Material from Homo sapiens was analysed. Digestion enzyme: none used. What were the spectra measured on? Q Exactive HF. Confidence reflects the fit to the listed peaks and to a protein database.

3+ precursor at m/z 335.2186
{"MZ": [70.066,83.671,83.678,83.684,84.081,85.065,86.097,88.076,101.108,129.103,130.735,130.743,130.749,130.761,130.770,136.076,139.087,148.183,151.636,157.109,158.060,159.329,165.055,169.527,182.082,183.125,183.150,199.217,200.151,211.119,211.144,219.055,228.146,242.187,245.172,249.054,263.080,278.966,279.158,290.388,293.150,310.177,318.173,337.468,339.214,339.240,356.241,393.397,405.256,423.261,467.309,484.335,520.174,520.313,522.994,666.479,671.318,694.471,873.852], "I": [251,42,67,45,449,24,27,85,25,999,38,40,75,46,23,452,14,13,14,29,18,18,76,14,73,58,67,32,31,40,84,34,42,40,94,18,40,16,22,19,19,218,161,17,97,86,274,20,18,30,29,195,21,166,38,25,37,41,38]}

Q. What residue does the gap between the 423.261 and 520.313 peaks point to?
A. A residue mass of 97.053, that of proline (P), matches the observed gap of 97.052.

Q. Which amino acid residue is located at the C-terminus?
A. Y = tyrosine.

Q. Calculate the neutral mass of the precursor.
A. In daltons, 1002.634, from (m/z − 1.00728) × 3.

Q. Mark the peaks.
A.
  70.066 immonium P
  84.081 immonium K-NH3
  86.097 immonium L/I
  101.108 immonium K
  136.076 immonium Y
  182.082 y1
  200.151 a2
  211.119 b2-NH3
  228.146 b2
  293.150 y2-NH3
  310.177 y2
  339.214 b3-NH3
  339.240 internal-KPI
  356.241 b3
  423.261 y3
  467.309 b4-NH3
  484.335 b4
  520.313 y4
  666.479 a6
  694.471 b6

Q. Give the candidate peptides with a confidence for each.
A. RAKKPIKY
Reliability: very high, 99%

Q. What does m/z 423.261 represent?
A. It is y3 at m/z 423.261: the last 3 residues (IKY), charge 1+.

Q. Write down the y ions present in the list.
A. y1, y2, y3 and y4.

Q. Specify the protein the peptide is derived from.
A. DNA topoisomerase 2-alpha (TOP2A, P11388), residues 1514 to 1521.

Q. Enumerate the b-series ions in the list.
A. b2, b3, b4 and b6.